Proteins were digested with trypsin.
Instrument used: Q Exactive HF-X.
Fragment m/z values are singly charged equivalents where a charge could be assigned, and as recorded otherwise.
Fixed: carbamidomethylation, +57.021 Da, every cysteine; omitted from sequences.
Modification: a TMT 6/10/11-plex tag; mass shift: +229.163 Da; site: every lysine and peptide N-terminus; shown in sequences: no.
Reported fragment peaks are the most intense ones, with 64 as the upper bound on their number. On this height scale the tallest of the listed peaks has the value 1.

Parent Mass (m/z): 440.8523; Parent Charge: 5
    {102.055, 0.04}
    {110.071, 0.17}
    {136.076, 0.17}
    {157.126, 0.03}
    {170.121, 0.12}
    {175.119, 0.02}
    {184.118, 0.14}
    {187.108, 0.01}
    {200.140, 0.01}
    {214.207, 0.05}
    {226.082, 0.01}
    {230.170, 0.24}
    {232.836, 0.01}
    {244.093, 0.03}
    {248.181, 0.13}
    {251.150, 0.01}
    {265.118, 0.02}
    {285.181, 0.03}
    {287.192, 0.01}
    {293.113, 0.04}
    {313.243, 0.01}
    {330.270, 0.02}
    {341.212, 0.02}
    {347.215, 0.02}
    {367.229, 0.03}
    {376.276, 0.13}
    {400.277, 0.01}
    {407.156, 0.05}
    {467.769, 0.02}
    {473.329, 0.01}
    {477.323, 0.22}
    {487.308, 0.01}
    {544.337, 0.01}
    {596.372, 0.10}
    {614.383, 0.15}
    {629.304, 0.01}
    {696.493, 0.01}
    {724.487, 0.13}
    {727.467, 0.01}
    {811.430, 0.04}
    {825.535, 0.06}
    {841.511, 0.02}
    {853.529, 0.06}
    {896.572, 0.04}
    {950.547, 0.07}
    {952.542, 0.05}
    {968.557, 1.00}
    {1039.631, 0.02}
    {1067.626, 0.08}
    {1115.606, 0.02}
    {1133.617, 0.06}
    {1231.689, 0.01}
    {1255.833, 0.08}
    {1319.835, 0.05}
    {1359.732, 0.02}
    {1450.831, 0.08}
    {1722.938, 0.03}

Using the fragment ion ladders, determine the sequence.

The neutral mass is 2199.225 Da for the 5+ precursor at m/z 440.8523.

The y ions, taken from the C-terminus, build up from water plus a proton (19.018):
y1 376.276: +357.258 = K(+229.16)
y2 477.323: +101.047 = T
y3 614.383: +137.060 = H
y4 727.467: +113.084 = L/I
y5 841.511: +114.044 = N
y7 1133.617: +292.106 = possibly E + Y (order not shown)
Beyond the last y ion, up to the whole peptide (MH+): 1066.62 = an open gap

b series (read from the N-terminus; start 1.007, a proton):
b1 367.229: +366.222 = H with the terminal +229.16
b2 724.487: +357.258 = K(+229.16)
b3 853.529: +129.042 = E
b4 968.557: +115.028 = D
b5 1067.626: +99.069 = V
b7 1359.732: +292.106 = possibly E + Y (order not shown)

Partial sequence: HKEDV<292.106>NLHTK. Read L as L or I.

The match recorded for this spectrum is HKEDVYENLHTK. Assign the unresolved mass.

YE weighs 292.106, for the gap of 292.106.
Whole peptide: calculated 2199.226 Da, measured 2199.225.

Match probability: 99%
What each peak is:
376.276,y1+
477.323,y2+
614.383,y3+
727.467,y4+
841.511,y5+
1133.617,y7+
367.229,b1+
184.118,b1++
724.487,b2+
853.529,b3+
285.181,b3+++
968.557,b4+
1067.626,b5+
1359.732,b7+
596.372,y3-H2O+
952.542,y6-H2O+
1115.606,y7-H2O+
950.547,b4-H2O+
696.493,a2+
825.535,a3+
1039.631,a5+
226.082,int EN-H2O
244.093,int EN
251.150,int LH
265.118,int YE-CO
293.113,int YE
407.156,int YEN
487.308,int KE
102.055,immonium E
110.071,immonium H
136.076,immonium Y
230.170,tag ion